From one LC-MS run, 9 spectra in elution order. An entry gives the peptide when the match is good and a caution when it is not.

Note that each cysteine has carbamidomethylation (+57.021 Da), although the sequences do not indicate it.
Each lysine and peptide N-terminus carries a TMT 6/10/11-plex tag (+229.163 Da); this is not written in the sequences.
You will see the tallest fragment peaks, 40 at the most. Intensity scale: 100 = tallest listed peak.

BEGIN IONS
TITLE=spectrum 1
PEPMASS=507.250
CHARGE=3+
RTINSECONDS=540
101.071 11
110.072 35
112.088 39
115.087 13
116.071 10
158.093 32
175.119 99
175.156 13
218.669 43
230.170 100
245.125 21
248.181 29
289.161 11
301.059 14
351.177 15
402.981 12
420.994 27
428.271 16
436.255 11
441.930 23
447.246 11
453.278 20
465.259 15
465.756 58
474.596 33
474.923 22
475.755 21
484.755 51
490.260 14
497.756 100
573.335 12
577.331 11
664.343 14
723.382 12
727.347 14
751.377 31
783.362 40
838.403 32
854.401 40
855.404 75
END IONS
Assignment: none found
Measured neutral mass: 1518.728 Da

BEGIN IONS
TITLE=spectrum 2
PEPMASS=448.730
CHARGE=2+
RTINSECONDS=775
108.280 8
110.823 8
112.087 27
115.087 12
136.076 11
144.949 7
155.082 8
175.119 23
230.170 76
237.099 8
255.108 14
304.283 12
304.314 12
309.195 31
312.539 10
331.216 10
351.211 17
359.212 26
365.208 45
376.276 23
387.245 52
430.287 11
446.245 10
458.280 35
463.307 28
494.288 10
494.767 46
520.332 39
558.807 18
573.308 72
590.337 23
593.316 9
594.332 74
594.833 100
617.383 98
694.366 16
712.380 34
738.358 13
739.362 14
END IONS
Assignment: no peptide assigned
Measured neutral mass: 895.445 Da

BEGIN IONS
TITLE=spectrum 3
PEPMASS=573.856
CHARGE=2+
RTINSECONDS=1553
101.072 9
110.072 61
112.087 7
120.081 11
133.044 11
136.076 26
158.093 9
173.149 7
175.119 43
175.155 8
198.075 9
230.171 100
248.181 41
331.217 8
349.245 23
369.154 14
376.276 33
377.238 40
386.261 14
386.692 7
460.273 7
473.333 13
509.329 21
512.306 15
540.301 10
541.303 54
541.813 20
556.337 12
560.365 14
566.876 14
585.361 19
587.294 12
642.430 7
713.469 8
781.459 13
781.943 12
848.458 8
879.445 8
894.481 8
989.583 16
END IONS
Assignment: TIVVAASTR
Reliability: favoured
Measured neutral mass: 1145.697 Da
Labelled peaks:
* 112.087 = imm. R-NH3
* 158.093 = y(1)-NH3+
* 175.119 = y(1)+
* 230.171 = intact tag
* 331.217 = b(1)+
* 642.430 = b(4)+
* 713.469 = b(5)+

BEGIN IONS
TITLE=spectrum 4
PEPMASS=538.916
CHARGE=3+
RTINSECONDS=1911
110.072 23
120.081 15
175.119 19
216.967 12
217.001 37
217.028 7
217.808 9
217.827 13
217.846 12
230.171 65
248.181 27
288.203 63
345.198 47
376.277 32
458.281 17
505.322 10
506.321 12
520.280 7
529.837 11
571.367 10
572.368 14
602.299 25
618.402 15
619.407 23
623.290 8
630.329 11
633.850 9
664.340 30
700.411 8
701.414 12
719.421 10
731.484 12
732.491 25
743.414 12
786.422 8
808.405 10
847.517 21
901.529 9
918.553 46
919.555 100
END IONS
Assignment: no reliable match
Measured neutral mass: 1613.726 Da

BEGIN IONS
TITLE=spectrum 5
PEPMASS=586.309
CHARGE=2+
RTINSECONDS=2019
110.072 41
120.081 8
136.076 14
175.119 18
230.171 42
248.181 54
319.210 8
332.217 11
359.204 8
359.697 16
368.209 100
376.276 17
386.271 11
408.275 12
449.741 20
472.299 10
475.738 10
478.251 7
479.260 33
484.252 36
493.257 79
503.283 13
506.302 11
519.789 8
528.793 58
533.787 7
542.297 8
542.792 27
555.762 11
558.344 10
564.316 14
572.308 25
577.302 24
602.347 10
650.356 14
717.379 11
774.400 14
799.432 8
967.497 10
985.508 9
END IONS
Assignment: no reliable match
Measured neutral mass: 1170.603 Da

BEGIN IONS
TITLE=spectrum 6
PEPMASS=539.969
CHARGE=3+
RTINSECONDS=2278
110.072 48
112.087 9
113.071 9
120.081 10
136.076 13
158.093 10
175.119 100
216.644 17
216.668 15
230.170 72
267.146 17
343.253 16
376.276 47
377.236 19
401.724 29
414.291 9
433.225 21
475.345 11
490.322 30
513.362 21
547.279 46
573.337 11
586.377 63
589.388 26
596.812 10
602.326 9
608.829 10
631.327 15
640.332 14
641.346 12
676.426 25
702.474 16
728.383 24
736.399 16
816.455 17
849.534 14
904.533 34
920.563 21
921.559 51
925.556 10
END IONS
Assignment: GRFPDLTAELNR
Reliability: favoured
Measured neutral mass: 1616.885 Da
Labelled peaks:
* 112.087 = imm. R-NH3
* 120.081 = imm. F
* 158.093 = y(1)-NH3+
* 175.119 = y(1)+
* 230.170 = intact tag
* 401.724 = b(5)++
* 573.337 = b(3)-NH3+
* 602.326 = y(5)+
* 608.829 = b(9)++
* 816.455 = y(7)+

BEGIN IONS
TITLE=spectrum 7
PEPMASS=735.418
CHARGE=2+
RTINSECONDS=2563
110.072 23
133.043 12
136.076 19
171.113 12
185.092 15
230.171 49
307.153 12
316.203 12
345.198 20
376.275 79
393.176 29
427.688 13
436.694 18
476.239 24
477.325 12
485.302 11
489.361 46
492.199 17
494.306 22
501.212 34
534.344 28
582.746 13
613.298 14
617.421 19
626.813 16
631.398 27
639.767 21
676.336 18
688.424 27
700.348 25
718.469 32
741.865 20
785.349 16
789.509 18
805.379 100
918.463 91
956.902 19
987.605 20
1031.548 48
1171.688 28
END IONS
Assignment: no confident match
Measured neutral mass: 1468.821 Da

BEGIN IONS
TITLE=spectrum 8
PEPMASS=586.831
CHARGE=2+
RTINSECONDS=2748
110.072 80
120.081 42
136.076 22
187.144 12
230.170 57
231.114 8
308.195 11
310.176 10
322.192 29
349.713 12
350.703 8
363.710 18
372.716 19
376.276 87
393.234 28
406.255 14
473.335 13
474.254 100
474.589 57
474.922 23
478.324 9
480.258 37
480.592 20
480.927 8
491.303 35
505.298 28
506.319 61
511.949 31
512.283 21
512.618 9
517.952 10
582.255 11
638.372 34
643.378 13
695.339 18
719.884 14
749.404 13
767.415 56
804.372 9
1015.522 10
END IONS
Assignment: unknown
Measured neutral mass: 1171.647 Da

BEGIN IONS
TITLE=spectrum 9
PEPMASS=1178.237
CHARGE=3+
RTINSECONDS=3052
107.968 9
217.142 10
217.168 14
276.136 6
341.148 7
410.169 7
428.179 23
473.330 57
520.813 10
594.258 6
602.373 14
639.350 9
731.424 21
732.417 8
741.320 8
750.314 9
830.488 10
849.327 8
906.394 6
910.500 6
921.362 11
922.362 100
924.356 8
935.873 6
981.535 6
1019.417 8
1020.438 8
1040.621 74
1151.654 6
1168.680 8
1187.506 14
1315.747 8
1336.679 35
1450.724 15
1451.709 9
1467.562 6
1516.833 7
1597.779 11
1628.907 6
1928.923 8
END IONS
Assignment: no reliable match
Measured neutral mass: 3531.689 Da

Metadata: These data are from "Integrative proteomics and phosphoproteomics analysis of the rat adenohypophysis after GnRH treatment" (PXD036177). The sample originates from Rattus norvegicus. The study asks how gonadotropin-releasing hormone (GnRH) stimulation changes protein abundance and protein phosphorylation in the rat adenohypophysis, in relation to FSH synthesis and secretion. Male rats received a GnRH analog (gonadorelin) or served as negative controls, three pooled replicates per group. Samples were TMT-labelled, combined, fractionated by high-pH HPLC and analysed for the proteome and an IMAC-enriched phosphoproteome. Sample conditions: material: adenohypophysis; multiplexed conditions: negative control and GnRH (gonadorelin) treated. Proteolysis: trypsin. The measurements used Q Exactive HF as the mass spectrometer and HCD for fragmentation.